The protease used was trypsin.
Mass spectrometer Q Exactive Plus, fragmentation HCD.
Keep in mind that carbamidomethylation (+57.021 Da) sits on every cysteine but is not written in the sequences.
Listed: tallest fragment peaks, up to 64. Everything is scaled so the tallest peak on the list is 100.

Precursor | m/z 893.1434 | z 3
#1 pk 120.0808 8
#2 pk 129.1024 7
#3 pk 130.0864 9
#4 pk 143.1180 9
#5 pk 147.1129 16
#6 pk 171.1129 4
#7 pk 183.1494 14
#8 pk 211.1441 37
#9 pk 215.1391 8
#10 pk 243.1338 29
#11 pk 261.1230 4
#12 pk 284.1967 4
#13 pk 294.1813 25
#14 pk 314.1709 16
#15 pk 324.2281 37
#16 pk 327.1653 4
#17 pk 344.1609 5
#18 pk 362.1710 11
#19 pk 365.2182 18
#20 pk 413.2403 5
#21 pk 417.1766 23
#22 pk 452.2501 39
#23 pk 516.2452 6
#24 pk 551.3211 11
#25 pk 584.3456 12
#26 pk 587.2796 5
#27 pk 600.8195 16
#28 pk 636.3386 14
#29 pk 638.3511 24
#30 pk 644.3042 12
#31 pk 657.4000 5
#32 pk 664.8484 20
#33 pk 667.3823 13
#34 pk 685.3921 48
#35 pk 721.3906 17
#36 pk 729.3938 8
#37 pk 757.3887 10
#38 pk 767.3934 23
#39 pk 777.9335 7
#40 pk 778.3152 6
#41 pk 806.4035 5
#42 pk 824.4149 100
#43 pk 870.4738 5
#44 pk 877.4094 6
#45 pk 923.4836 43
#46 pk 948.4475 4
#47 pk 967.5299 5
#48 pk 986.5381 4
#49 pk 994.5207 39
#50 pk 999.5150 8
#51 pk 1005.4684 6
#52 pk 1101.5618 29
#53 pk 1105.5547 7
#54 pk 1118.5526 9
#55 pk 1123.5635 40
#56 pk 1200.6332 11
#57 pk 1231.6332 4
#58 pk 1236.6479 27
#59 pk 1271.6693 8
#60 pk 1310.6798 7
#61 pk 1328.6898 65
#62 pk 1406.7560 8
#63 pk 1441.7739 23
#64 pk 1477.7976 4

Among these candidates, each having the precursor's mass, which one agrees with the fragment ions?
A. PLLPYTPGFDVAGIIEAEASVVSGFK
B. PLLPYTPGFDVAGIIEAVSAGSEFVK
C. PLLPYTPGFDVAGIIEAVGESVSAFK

Answer: C, PLLPYTPGFDVAGIIEAVGESVSAFK. The b and y ion matches total 18 for A, 18 for B and 24 for C.

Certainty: secure
Peak annotations:
- 147.11: y1
- 294.18: y2
- 365.22: y3
- 452.25: y4
- 551.32: y5
- 638.35: y6
- 767.39: y7
- 824.41: y8
- 923.48: y9
- 994.52: y10
- 1123.56: y11
- 1236.65: y12
- 1406.76: y14
- 1477.80: y15
- 211.14: b2
- 324.23: b3
- 584.35: b5
- 685.39: b6
- 986.54: b9
- 1101.56: b10
- 1200.63: b11
- 1271.67: b12
- 1328.69: b13
- 1441.77: b14
- 129.10: y1-H2O
- 130.09: y1-NH3
- 806.40: y8-H2O
- 1105.55: y11-H2O
- 667.38: b6-H2O
- 1310.68: b13-H2O
- 183.15: a2
- 657.40: a6
- 143.12: int(VA-CO)
- 171.11: int(VA)
- 215.14: int(IE-CO)
- 243.13: int(IE)
- 261.12: int(PY)
- 284.20: int(GII)
- 314.17: int(IEA)
- 344.16: int(PYT-H2O)
- 362.17: int(PYT)
- 413.24: int(GIIE)
- 417.18: int(PGFD)
- 516.25: int(PYTPG)
- 587.28: int(PGFDVA)
- 120.08: imm F